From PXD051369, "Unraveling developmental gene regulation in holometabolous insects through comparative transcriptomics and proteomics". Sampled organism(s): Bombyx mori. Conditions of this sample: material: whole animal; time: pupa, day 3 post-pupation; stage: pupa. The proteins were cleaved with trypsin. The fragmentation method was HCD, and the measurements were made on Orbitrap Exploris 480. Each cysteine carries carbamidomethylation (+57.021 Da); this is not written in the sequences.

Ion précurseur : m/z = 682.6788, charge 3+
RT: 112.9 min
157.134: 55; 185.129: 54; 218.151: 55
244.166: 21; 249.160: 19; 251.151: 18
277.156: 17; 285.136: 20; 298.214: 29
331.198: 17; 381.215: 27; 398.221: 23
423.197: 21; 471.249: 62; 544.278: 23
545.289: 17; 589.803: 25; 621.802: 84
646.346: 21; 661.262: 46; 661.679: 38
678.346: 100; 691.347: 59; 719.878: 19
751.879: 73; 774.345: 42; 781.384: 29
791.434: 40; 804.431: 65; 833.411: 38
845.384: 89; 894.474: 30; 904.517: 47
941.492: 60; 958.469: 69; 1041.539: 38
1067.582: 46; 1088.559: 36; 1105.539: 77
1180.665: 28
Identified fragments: nothing assigned
Candidates: no reliable match